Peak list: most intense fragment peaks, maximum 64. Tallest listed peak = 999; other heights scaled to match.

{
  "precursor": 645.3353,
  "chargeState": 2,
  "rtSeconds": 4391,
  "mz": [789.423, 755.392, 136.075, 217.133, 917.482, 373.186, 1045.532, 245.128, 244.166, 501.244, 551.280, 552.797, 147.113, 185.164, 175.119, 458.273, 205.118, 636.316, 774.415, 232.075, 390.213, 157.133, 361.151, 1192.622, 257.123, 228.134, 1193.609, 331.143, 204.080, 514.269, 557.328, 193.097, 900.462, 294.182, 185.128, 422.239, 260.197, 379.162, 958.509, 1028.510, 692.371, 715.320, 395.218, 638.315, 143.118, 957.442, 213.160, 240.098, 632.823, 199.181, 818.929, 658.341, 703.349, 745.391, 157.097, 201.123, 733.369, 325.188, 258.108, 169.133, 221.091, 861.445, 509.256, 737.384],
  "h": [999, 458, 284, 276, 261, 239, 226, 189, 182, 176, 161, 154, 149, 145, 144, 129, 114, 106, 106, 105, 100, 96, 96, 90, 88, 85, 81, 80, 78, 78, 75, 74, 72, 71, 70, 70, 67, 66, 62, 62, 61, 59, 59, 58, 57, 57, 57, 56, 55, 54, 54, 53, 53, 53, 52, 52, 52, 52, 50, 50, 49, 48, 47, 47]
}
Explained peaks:
mz,ion
175.12,y1 +R
458.27,y4 +PSV
692.37,y6 +SF
789.42,y7 +P
395.22,y7^2
917.48,y8 +Q
1045.53,y9 +Q
245.13,b2 +PF
373.19,b3 +Q
501.24,b4 +Q
900.46,y8-NH3
1028.51,y9-NH3
514.27,y9-H2O^2
217.13,a2
257.12,int(QQ)
Likeliest peptide: PFQQPSFPSVR, secure, 99%
Formula: C60H88N16O16
Mass error: -0.3 ppm
Intensity explained: 41%
Bonds covered: 6 of 10
Protein: MKI67 FHA domain-interacting nucleolar phosphoprotein (Nifk, G3H134)
Precursor neutral mass: 1288.656 Da
Cleavage: one end was not made by the enzyme

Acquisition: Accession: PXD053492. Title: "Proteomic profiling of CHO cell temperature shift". The sample comes from Cricetulus griseus. The sample: strain: CHO-K1 (monoclonal antibody producing); material: cells; medium: SFM-II; treatment: 37 °C (no shift). Protease: trypsin. MS instrument: Orbitrap Eclipse | fragmentation: HCD.